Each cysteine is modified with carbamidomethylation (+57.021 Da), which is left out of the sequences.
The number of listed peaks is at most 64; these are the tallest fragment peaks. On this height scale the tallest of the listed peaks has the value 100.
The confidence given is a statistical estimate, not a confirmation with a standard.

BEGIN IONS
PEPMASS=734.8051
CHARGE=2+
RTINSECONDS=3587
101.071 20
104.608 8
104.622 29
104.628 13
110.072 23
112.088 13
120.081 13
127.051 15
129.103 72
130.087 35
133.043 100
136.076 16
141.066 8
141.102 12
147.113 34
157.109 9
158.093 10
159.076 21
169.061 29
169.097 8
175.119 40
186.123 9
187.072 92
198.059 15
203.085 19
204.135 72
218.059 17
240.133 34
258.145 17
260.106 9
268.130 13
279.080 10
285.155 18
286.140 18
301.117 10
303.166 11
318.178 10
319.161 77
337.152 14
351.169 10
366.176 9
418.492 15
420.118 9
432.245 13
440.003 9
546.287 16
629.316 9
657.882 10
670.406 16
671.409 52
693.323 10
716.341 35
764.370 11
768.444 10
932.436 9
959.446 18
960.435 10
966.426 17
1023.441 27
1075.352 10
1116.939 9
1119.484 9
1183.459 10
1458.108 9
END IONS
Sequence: EGVCGSDAM(ox)NIN(deam)GK (confidence 99%)
Mods: oxidation on M9 and deamidation on N12
Elemental formula: C56H93N17O25S2
Mass error: -0.9 ppm
Matched intensity: 52%
Backbone bonds with an ion: 10 of 13
Protein: Succinate dehydrogenase iron-sulfur subunit (L490_3451, A0ABR4RIG5)
Taxon: Bordetella bronchiseptica
Precursor neutral mass: 1467.596 Da
Order not shown by the fragments: E1-G2, S6-A8
Labelled peaks:
mz,ion
129.10,y1-H2O
130.09,y1-NH3
133.04,imm. C(cam)
147.11,y1
159.08,a2
169.06,b2-H2O
186.12,y2-H2O
187.07,b2
204.14,y2
258.15,a3
268.13,b3-H2O
286.14,b3
319.16,y3
420.12,CGSD internal
432.25,y4
546.29,y5
693.32,y6
959.45,y10-CH4SO
966.43,y9
1023.44,y10
1183.46,y11

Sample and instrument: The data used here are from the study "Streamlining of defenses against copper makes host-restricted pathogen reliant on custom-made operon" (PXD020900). The sample material stems from Bordetella bronchiseptica. The sample: material: cells; medium: Stainer-Scholte medium. The protein sample was treated with trypsin for digestion. Tandem mass spectra were obtained on Q Exactive.